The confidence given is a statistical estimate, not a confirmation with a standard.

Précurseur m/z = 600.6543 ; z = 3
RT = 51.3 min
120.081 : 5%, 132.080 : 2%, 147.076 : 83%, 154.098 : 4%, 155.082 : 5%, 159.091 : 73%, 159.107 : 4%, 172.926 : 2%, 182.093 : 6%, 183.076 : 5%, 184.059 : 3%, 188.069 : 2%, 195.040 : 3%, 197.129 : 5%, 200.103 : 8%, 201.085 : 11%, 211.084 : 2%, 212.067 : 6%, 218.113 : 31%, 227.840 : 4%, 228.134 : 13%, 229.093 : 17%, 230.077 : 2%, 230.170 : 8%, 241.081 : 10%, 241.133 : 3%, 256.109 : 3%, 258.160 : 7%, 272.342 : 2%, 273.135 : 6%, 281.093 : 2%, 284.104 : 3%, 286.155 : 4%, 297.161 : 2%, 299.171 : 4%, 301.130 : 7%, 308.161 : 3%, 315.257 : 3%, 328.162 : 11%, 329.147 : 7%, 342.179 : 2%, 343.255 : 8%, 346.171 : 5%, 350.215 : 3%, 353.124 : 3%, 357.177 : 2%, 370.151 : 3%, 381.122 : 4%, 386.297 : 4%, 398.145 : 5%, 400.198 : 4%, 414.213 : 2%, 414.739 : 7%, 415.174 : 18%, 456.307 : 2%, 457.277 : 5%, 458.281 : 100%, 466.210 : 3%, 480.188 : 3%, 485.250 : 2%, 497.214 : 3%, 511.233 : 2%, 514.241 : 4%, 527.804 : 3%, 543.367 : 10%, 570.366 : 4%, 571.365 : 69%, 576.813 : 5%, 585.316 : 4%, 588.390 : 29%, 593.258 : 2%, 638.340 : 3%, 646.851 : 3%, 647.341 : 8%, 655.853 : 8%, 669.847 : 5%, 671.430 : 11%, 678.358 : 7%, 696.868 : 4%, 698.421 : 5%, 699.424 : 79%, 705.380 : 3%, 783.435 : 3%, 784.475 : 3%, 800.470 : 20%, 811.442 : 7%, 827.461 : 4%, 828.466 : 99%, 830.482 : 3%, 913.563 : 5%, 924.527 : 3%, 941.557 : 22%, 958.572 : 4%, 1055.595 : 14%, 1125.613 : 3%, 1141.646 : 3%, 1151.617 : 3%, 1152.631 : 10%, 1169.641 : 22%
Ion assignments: {"y1+ +Q": 147.076, "y2+ +A": 218.113, "y3+ +Q": 346.171, "b1+ +(tmt)-L": 343.255, "b2+ +D": 458.281, "b3+ +L": 571.365, "b4+ +Q": 699.424, "b5+ +E": 828.466, "b6+ +I": 941.557, "b7+ +N": 1055.595, "b8+ +N": 1169.641, "y2-H2O+": 200.103, "y2-NH3+": 201.085, "y3-H2O+": 328.162, "y3-NH3+": 329.147, "b5-NH3+": 811.442, "b6-NH3+": 924.527, "b8-H2O+": 1151.617, "a1+": 315.257, "a3+": 543.367, "a4+": 671.430, "a5+": 800.470, "a8+": 1141.646, "internal IN": 228.134, "internal NN": 229.093, "internal WV-CO": 258.160, "internal NW-CO": 273.135, "internal WV": 286.155, "internal VQA": 299.171, "internal NW": 301.130, "internal INN": 342.179, "internal DLQ": 357.177, "internal NWV": 400.198, "internal WVQ": 414.213, "internal NNW": 415.174, "internal WVQA": 485.250, "internal NNWV": 514.241, "immonium W": 159.091, "cleaved tag": 230.170}
Suggested sequence: (tmt)-LDLQEINNWVQAQ
Confidence: 0.99
Runners-up: none found
Molecular formula: C77[13C]4H127N20[15N]O25
Calculated monoisotopic mass: 1798.9417 Da
Precursor error: -0.3 ppm
Share of listed intensity explained: 75%
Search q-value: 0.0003
Protein match: Pigment epithelium-derived factor (SERPINF1, P36955)
Stretches of unproven order: W9-V10

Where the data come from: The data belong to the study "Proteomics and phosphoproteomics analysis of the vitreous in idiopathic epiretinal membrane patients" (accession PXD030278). The sample material stems from Homo sapiens. Conditions of this sample: material: vitreous humor. Proteolytic enzyme: trypsin. Instrument: Orbitrap Exploris 480; fragmentation: HCD.